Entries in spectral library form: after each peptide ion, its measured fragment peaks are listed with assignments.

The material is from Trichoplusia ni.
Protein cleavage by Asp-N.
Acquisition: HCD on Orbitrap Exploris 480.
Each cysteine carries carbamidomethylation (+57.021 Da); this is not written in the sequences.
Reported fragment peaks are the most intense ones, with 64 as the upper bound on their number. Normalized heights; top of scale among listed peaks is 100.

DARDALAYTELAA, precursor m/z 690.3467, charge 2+
120.081 = 22, 122.388 = 7, 126.914 = 6
129.102 = 45, 135.312 = 6, 136.076 = 75 <Imm-Y>
141.066 = 8, 161.092 = 16 <y2>, 172.578 = 6
185.093 = 8, 185.128 = 13 <internal AL>, 187.108 = 13
191.103 = 6, 201.123 = 13, 211.145 = 6
213.087 = 11 <internal TE-H2O>, 231.098 = 12 <internal TE>, 247.109 = 9
258.650 = 6, 424.949 = 8, 473.275 = 9
480.233 = 19 <b9-H2O++>, 486.777 = 7, 489.240 = 10 <b9++>
544.753 = 12 <b10-H2O++>, 615.323 = 7, 618.733 = 6
622.513 = 7, 638.330 = 9, 642.324 = 17 <b6>
673.340 = 9, 713.357 = 52 <b7>, 730.230 = 7
732.581 = 7, 735.226 = 7, 742.665 = 7
848.426 = 8 <a8>, 855.458 = 10, 876.423 = 37 <b8>
959.461 = 26 <b9-H2O>, 977.474 = 23 <b9>, 998.520 = 9
1034.560 = 9, 1078.522 = 19 <a10>, 1106.512 = 100 <b10>
1219.592 = 9 <b11>
Confidence: almost certain, 99%

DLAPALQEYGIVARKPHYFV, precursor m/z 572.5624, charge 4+
120.081 = 8 <Imm-F>, 129.103 = 6, 136.076 = 30 <Imm-Y>
141.103 = 25 <internal AP-CO>, 143.118 = 4, 169.097 = 36 <internal AP>
183.113 = 5, 185.129 = 2 <internal LA>, 186.124 = 3
201.124 = 100 <a2>, 229.119 = 42 <b2>, 235.120 = 4 <internal PH>
240.135 = 10 <internal APA>, 242.150 = 4 <internal LQ>, 258.109 = 3 <internal QE>
265.120 = 3, 265.155 = 4 <y2>, 282.182 = 7 <internal LAP>
283.146 = 5 <y4++>, 299.208 = 3, 300.156 = 10 <b3>
311.140 = 4 <internal YF>, 353.219 = 3 <internal LAPA>, 397.209 = 7 <b4>
410.241 = 4 <internal PALQ>, 468.245 = 10 <b5>, 511.798 = 6
539.284 = 4 <internal PALQE>, 558.819 = 5 <y9++>, 563.971 = 3
575.651 = 4, 581.329 = 3 <b6>, 585.335 = 5
593.333 = 3, 615.866 = 3, 624.341 = 3
624.673 = 4, 635.358 = 3 <y11-NH3++>, 643.873 = 21 <y11++>
648.851 = 3, 662.328 = 5 <y5>, 663.367 = 13 <y17+++>
664.034 = 11, 709.386 = 3 <b7>, 725.406 = 18 <y12++>
731.386 = 3, 753.418 = 4, 780.925 = 3 <y13-H2O++>
781.425 = 5 <y13-H2O++ isotope>, 788.480 = 2, 789.927 = 16 <y13++>
790.429 = 18 <y6>, 836.440 = 2, 845.446 = 10 <y14-NH3++>
852.480 = 6, 853.955 = 11 <y14++>, 910.498 = 15 <y15++>
946.019 = 11 <y16++>, 946.519 = 16 <y7>, 1017.567 = 6 <y8>
1022.595 = 5, 1116.635 = 6 <y9>, 1286.742 = 4 <y11>
1449.801 = 3 <y12>
Confidence: almost certain, 99%